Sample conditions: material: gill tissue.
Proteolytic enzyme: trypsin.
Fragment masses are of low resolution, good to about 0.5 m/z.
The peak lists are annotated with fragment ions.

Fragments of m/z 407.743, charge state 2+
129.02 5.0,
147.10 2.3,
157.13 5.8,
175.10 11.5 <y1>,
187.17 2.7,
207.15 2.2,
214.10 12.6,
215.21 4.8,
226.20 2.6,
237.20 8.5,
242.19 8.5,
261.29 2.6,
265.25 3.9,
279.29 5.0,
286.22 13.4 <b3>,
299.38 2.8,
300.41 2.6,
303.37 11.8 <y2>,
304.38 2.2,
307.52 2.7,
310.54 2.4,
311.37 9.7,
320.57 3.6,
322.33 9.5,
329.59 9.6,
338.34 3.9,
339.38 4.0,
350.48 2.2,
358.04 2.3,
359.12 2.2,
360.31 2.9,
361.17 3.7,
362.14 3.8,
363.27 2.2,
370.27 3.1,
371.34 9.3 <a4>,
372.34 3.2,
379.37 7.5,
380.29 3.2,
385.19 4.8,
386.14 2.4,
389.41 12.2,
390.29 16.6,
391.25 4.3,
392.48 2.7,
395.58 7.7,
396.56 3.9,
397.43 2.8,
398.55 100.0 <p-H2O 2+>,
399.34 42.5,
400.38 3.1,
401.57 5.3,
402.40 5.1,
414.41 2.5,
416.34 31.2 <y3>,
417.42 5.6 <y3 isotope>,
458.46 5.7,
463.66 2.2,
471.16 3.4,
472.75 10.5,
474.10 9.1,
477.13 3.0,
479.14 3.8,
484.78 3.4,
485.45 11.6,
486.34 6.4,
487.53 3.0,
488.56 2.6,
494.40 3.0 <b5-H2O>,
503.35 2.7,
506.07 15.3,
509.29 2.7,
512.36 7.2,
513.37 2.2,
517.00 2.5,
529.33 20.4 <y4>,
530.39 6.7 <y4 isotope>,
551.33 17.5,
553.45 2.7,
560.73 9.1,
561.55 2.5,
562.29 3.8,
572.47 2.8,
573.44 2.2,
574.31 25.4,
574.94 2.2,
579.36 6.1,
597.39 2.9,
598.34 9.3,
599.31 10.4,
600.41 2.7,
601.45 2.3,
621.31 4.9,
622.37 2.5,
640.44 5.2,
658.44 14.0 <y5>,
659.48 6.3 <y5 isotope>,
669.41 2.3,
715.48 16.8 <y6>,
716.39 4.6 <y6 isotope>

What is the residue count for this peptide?
A total of 7 residues.

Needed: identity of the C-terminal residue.
Arginine, symbol R.

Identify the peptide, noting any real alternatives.
VGEIIQR (secure)

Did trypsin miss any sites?
Missed sites: 0.

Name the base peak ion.
That peak, m/z 398.55, is p-H2O 2+: the whole peptide after loss of water.

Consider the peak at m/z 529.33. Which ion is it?
m/z 529.33 is labelled y4, which refers to the last 4 residues (IIQR), charge 1+.

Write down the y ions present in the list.
y1, y2, y3, y4, y5 and y6.